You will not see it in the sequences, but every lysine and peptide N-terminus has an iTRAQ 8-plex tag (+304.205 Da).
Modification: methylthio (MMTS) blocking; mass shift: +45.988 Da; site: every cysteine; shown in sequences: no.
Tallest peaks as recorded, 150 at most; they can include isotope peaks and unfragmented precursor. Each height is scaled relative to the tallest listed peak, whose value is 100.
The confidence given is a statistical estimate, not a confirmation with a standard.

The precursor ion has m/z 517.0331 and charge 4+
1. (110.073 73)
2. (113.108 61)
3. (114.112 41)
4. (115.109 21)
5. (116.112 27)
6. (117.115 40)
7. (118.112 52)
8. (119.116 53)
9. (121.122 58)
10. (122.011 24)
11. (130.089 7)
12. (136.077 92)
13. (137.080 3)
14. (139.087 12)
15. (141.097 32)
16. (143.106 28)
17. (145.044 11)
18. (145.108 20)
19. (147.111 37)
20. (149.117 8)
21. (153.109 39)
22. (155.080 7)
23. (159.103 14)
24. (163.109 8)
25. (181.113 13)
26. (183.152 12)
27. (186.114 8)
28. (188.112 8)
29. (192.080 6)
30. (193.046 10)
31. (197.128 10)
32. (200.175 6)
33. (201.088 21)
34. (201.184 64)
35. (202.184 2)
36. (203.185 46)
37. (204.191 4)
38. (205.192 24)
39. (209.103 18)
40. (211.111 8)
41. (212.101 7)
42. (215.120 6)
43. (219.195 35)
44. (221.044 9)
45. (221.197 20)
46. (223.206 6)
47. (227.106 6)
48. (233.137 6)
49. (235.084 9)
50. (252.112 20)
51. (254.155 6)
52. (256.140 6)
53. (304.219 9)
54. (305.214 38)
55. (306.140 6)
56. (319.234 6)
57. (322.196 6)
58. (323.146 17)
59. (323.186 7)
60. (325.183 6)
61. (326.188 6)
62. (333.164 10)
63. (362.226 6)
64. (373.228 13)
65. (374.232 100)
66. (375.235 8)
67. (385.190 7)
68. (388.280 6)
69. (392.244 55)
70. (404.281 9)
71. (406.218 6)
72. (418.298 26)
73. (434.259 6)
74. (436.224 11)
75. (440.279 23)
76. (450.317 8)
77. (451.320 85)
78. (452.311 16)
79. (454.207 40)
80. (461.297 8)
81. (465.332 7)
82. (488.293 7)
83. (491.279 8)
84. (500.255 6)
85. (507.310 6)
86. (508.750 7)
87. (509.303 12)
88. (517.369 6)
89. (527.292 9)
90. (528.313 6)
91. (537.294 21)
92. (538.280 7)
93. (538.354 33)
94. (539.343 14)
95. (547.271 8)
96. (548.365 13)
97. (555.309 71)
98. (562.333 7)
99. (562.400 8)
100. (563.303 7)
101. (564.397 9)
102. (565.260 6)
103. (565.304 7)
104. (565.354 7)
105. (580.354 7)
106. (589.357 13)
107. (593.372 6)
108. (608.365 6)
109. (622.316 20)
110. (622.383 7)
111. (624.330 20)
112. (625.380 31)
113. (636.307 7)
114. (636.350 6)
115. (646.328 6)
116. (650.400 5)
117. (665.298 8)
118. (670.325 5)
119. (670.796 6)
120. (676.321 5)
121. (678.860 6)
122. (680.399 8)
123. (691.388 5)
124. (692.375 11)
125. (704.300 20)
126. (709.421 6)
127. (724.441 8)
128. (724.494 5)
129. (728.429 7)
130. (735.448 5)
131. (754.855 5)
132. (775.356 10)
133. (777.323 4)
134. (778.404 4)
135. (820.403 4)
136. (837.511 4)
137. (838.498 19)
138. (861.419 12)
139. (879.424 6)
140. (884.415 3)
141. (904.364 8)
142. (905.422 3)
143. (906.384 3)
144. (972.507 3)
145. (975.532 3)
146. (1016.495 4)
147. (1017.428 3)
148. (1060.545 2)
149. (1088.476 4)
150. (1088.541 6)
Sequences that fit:
  CPNLTHLNLSGNK	99%
Modified residues: only the fixed ones
Molecular formula: C74[13C]14H149N25[15N]2O25S2
Precursor mass error: -1.8 ppm
Matched intensity: 30%
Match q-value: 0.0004
Protein's organism: Homo sapiens
Annotated peaks:
* 110.073 = immonium H
* 113.108 = reporter
* 114.112 = reporter
* 115.109 = reporter
* 116.112 = reporter
* 117.115 = reporter
* 118.112 = reporter
* 119.116 = reporter
* 121.122 = reporter
* 305.214 = intact tag
* 451.320 = y1
* 454.207 = b1
* 508.750 = b6²⁺
* 565.304 = b7²⁺
* 565.354 = y2
* 622.316 = b8²⁺
* 622.383 = y3
* 665.298 = b3
* 678.860 = b9²⁺
* 692.375 = y4-NH3
* 709.421 = y4
* 778.404 = b4
* 861.419 = b5-H2O
* 879.424 = b5
* 1016.495 = b6

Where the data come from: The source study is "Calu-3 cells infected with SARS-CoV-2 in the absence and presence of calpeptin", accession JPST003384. Origin (species): Homo sapiens. Recorded for this sample: strain: Calu-3; material: cells. Peptides were produced with trypsin as the protease. Instrument | TripleTOF 5600.